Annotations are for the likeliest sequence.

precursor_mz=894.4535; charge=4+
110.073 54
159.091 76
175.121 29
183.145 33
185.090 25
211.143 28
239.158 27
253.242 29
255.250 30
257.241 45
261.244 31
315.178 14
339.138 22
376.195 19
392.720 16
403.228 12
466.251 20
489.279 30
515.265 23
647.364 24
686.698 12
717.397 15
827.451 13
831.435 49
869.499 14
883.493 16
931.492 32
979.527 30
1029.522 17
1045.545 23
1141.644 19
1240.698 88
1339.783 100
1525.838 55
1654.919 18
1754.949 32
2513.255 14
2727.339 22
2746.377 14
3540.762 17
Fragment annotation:
b9 1339.783
b8 1240.698
Imm-W 159.091
b10 1525.838
Imm-H 110.073
y7 831.435
b5 931.492
b12 1754.949
y4 489.279
y1 175.121
internal PL 211.143
b3 647.364
internal VWQT 515.265
b22-NH3 2727.339
b5²⁺ 466.251
b7 1141.644
y3 376.195
b4²⁺ 392.720
y6 717.397
b20-H2O 2513.255
b11²⁺ 827.451
Assignment: (+304.21)-LNDHFPLVVWQTGSGTQTNMNVNEVISNR
Estimated confidence: 99%
Formula: C149[13C]7H245N43[15N]2O49S | Theoretical neutral mass: 3573.7959 Da | Mass error: -3.1 ppm | Matched intensity: 64% | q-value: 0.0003 | Order not shown by the fragments: L1-D3, P6-L7, G13-V22, E24-V25, S27-N28

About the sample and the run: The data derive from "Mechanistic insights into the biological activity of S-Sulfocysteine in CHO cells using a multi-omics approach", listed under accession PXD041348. The specimen is from Cricetulus griseus. The sample: run type: fraction series; strain: CHO-K1 GS; material: cells; extract: tryptic peptides, high pH reversed-phase fraction; fraction: fraction 1. The digest was prepared with trypsin. The instrument was timsTOF Pro.